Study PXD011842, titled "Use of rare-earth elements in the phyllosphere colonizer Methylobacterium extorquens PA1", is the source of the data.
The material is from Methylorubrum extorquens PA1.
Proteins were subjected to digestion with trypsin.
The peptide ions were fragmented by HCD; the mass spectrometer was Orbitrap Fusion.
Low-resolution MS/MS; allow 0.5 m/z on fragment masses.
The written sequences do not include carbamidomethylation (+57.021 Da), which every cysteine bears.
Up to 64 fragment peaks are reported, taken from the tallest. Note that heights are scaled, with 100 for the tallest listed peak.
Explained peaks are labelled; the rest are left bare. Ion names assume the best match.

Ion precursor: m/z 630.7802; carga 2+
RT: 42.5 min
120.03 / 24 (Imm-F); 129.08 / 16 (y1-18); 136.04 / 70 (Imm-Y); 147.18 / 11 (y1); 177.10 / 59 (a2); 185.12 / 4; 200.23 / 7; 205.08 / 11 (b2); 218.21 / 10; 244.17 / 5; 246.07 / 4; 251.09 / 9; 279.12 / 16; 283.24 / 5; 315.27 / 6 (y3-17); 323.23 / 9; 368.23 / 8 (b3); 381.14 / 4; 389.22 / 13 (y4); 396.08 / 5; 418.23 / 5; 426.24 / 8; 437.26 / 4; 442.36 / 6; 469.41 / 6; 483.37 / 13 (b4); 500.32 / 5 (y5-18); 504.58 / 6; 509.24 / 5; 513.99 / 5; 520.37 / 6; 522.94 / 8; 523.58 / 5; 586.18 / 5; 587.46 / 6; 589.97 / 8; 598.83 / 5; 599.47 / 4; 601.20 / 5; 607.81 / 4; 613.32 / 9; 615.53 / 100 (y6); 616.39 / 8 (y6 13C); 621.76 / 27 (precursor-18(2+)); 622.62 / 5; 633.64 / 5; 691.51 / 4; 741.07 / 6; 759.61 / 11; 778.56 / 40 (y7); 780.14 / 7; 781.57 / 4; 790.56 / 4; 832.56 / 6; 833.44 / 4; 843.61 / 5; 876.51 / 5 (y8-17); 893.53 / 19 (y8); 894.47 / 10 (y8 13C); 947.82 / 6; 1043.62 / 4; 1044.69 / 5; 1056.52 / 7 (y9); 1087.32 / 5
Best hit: GFYDYPEGGQK
Confidence: confident
Calculated mass: 1259.5459 Da
Error: -0.0 ppm
Intensity explained: 63%
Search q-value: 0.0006
Precursor neutral mass: 1259.546 Da